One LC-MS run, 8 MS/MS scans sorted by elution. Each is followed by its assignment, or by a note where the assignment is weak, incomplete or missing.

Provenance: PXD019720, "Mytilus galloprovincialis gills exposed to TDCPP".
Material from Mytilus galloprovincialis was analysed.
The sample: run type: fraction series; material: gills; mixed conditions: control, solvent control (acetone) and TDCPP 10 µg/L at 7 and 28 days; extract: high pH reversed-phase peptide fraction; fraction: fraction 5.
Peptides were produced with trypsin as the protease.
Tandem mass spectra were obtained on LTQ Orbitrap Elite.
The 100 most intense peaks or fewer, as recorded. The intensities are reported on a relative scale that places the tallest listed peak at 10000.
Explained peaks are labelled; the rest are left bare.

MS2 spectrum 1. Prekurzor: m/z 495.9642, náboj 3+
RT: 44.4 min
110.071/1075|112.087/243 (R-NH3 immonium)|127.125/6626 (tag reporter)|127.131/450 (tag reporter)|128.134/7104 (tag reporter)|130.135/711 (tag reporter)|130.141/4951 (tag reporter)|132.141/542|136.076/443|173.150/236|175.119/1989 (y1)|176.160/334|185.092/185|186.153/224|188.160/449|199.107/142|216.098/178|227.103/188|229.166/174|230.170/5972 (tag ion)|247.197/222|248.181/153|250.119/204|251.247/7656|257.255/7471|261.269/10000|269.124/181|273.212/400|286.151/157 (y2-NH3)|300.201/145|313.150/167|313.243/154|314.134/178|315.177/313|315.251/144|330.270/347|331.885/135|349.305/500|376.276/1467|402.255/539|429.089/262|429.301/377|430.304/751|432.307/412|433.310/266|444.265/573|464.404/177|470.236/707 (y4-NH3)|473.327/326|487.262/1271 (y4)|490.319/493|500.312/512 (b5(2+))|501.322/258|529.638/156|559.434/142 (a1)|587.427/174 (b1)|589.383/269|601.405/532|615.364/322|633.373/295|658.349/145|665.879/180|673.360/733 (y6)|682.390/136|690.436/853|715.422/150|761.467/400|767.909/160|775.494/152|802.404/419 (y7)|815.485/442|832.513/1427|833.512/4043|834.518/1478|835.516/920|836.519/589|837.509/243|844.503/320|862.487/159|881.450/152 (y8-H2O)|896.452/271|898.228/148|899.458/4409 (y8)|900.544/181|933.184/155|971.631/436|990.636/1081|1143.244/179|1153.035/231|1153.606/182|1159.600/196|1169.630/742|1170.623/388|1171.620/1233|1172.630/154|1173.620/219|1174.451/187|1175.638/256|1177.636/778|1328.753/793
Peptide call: (+229.16)-K(+229.16)PESVPSQR (90%)
PTMs: a TMT 6/10/11-plex tag on the N-terminus and a TMT 6/10/11-plex tag on K1; Calculated mass: 1484.8717 Da; Precursor error: -0.6 ppm; Residues whose order the peaks leave open: S4-V5, P6-Q8

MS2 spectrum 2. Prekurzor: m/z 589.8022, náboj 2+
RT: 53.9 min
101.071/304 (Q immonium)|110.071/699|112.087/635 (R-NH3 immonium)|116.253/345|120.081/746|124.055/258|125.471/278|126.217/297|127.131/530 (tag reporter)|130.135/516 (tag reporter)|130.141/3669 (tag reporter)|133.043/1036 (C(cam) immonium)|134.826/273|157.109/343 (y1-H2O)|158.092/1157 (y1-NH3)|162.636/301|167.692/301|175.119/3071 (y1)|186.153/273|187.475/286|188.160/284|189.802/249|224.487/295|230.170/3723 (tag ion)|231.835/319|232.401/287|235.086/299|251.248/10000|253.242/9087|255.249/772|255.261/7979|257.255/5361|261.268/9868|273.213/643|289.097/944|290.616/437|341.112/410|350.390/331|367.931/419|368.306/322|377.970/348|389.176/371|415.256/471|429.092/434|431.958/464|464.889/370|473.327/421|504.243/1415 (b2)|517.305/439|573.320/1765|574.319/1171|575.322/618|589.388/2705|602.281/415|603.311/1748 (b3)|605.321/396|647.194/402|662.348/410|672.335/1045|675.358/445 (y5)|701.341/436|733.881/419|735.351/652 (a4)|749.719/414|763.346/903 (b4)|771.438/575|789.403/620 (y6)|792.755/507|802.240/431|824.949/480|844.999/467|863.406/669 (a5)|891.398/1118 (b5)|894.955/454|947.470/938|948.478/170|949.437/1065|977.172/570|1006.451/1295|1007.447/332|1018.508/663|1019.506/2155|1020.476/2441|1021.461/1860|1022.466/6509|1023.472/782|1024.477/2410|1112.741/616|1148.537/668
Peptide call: (+229.16)-C(+57.02)NVC(+57.02)QLR (80%)

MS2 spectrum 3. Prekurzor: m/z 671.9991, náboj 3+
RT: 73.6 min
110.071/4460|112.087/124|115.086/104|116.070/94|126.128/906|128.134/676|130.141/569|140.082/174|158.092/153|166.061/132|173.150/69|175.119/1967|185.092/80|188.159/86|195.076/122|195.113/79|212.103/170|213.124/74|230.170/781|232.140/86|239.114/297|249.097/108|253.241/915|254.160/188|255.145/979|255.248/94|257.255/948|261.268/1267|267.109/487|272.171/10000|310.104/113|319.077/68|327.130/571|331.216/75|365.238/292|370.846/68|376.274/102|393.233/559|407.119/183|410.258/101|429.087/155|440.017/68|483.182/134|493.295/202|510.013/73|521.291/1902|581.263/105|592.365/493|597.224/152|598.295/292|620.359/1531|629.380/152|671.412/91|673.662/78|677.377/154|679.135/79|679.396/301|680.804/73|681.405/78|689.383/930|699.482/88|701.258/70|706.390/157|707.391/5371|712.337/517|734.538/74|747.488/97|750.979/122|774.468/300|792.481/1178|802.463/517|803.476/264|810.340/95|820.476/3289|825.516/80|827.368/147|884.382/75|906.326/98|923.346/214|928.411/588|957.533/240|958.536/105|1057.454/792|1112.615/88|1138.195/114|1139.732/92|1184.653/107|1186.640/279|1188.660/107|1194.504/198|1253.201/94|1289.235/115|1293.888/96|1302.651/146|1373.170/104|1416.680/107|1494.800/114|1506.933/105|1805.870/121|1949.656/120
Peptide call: unidentified

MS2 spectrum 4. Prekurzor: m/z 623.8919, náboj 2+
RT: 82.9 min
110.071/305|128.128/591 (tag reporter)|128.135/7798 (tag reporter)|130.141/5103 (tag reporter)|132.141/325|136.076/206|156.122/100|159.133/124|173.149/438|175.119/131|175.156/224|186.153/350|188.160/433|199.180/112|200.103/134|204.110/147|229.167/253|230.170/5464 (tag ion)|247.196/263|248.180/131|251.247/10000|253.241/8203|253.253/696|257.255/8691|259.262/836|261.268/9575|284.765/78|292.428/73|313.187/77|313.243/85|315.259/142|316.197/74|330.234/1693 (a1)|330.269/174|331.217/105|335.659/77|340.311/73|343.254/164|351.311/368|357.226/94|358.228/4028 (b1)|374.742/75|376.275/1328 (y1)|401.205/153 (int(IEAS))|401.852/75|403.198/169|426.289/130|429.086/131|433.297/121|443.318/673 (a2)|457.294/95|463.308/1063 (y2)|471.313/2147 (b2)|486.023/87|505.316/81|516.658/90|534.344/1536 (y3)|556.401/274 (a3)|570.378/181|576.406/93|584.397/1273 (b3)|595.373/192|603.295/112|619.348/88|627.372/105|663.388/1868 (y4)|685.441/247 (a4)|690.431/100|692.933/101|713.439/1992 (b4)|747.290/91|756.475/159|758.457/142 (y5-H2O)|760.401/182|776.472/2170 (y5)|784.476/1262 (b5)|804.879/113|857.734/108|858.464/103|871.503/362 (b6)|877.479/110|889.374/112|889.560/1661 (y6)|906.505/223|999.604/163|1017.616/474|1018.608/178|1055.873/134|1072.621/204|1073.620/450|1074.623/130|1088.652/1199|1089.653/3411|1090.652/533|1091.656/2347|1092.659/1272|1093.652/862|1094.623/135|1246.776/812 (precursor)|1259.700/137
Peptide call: (+229.16)-QIIEASK(+229.16) (85%)
PTMs: a TMT 6/10/11-plex tag on the N-terminus and a TMT 6/10/11-plex tag on K7; Calculated mass: 1245.7698 Da; Precursor error: -0.5 ppm; Residues whose order the peaks leave open: none

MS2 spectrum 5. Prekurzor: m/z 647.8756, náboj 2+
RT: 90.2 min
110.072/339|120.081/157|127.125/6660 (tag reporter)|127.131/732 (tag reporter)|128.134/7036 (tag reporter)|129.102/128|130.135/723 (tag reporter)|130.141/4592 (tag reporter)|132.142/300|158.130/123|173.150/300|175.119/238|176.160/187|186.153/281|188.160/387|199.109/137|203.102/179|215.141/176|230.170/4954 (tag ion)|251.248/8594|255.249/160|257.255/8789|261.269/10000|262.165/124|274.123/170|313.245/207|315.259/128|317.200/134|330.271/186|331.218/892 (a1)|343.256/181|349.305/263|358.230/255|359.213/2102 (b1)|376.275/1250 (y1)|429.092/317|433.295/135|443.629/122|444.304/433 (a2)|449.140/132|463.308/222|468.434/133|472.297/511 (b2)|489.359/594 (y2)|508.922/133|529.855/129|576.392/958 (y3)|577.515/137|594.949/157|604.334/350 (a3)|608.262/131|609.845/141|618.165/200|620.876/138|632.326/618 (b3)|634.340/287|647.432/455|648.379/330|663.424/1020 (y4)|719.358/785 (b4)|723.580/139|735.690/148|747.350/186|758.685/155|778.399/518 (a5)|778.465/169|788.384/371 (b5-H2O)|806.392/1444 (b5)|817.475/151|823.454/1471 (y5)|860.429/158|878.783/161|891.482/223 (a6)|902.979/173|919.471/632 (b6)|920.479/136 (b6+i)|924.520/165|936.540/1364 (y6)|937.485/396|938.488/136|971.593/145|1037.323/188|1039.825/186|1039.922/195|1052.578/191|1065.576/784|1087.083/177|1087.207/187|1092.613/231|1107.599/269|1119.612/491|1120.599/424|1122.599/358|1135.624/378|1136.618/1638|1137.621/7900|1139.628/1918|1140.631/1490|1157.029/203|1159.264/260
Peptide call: (+229.16)-ELC(+57.02)SSLK(+229.16) (85%)
PTMs: a TMT 6/10/11-plex tag on the N-terminus, carbamidomethylation on C3 and a TMT 6/10/11-plex tag on K7; Calculated mass: 1293.7368 Da; Precursor error: -0.1 ppm; Residues whose order the peaks leave open: none

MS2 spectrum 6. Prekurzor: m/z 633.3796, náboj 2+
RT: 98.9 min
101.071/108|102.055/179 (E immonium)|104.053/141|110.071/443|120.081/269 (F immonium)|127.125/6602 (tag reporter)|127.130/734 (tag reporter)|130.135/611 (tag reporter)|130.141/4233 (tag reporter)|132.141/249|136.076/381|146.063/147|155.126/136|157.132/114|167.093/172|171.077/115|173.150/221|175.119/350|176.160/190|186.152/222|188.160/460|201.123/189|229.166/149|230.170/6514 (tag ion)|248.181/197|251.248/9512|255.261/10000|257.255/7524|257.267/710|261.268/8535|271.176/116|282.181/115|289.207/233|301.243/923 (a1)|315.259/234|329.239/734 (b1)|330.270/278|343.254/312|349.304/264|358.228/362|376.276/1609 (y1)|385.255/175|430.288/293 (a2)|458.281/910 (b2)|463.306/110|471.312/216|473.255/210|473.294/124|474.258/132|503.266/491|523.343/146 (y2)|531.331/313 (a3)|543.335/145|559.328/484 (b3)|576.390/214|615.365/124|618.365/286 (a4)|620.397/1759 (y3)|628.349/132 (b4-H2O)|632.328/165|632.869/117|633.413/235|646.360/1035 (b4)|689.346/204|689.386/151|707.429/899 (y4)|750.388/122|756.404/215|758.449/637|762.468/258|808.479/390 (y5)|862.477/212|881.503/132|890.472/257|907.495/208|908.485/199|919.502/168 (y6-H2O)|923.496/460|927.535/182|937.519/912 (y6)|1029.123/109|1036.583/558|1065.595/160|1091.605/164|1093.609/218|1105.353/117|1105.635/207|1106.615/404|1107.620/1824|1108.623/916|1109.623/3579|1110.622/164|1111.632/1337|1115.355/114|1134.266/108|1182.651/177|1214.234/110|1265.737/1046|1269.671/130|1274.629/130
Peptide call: (+229.16)-VETSPFK(+229.16) (90%)
PTMs: a TMT 6/10/11-plex tag on the N-terminus and a TMT 6/10/11-plex tag on K7; Calculated mass: 1264.7433 Da; Precursor error: +1.1 ppm; Residues whose order the peaks leave open: none

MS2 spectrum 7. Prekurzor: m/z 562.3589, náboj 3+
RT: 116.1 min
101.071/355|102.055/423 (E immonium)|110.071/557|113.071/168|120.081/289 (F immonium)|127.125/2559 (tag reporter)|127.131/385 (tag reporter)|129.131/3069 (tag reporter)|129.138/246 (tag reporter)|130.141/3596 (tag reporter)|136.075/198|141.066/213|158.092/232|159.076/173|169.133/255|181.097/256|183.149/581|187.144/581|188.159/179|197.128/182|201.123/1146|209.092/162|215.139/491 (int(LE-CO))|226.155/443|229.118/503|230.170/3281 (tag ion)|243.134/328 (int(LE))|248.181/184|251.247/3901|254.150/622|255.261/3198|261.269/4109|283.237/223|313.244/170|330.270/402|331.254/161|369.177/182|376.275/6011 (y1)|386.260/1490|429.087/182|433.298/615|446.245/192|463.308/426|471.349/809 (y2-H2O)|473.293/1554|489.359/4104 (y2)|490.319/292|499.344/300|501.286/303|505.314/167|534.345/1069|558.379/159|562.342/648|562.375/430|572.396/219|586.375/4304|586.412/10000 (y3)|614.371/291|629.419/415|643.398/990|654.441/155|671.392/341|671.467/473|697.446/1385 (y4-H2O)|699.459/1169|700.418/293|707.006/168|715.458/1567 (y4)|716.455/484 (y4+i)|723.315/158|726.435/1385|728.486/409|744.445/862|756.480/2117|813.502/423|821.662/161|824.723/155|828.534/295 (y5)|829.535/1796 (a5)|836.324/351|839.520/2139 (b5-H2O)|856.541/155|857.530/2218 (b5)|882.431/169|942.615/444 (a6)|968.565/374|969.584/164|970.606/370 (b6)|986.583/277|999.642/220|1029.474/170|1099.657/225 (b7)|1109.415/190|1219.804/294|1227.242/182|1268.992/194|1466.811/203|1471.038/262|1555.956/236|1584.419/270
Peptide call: (+229.16)-FARPRLEPLK(+229.16) (55%)

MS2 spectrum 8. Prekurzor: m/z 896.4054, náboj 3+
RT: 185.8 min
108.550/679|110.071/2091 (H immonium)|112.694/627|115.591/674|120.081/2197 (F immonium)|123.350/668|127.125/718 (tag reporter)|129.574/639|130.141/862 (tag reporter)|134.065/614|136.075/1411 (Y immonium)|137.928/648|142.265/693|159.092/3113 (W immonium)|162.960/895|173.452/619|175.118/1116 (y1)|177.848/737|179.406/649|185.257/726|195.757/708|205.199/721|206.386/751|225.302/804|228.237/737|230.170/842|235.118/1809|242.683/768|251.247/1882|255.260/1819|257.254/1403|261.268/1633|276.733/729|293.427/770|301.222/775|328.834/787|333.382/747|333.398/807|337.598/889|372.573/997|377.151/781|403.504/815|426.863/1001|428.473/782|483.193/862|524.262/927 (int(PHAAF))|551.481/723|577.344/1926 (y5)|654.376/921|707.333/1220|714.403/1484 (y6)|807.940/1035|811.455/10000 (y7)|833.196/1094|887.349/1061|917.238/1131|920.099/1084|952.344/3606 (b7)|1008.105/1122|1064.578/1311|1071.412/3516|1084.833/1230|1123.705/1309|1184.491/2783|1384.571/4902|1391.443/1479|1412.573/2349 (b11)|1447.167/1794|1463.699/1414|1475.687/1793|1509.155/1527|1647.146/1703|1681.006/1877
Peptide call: (+42.01)-GEEDRYC(+57.02)FIAEWYDPHAAFIR (90%)
PTMs: acetylation on the N-terminus and carbamidomethylation on C7; Calculated mass: 2686.1911 Da; Precursor error: +1.2 ppm; Residues whose order the peaks leave open: G1-C7, F8-E11, W12-D14, A17-I20